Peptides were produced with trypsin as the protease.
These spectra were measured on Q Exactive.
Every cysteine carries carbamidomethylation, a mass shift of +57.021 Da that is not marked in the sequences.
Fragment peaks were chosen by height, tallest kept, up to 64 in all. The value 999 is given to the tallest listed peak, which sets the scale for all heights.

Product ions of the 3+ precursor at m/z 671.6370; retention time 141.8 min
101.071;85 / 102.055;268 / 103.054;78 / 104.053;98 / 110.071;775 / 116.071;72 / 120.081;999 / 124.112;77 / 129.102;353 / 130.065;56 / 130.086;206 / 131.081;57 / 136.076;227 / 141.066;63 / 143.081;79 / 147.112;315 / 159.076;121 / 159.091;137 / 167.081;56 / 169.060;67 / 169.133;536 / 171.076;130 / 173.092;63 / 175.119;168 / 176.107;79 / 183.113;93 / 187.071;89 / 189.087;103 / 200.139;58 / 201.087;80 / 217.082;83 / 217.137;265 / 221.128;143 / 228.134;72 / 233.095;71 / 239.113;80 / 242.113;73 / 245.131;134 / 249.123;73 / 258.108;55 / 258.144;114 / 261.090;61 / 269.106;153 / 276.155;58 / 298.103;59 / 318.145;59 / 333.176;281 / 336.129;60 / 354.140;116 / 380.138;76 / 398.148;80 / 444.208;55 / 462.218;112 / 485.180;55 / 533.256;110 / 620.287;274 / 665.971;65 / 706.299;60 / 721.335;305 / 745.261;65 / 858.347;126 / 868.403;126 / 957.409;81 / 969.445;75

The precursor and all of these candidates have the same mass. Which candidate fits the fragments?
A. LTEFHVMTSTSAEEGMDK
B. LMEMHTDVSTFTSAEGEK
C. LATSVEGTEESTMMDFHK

Chosen: B (LMEMHTDVSTFTSAEGEK). Totals of matched b and y ions: 1 for A, 12 for B and 1 for C.

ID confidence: 99%
Assignments: imm E at 102.06 | imm M at 104.05 | imm H at 110.07 | imm F at 120.08 | y1-H2O at 129.10 | y1-NH3 at 130.09 | int SA-CO at 131.08 | int SA-H2O at 141.07 | y1 at 147.11 | int SA at 159.08 | int EG-H2O at 169.06 | int ST-H2O at 171.08 | int AE-CO at 173.09 | int EG at 187.07 | int ST at 189.09 | int AE at 201.09 | int TD at 217.08 | a2 at 217.14 | int TF-CO at 221.13 | int ME-CO at 233.10 | int HT at 239.11 | b2 at 245.13 | int TF at 249.12 | int AEG at 258.11 | y2-H2O at 258.14 | int ME at 261.09 | int MH at 269.11 | y2 at 276.16 | y3 at 333.18 | int HTD-H2O at 336.13 | int HTD at 354.14 | int EMH-H2O at 380.14 | int EMH at 398.15 | y4-H2O at 444.21 | y4 at 462.22 | int MHTD at 485.18 | y5 at 533.26 | y6 at 620.29 | y7 at 721.34 | b7 at 858.35 | y8 at 868.40 | b8 at 957.41 | y9 at 969.45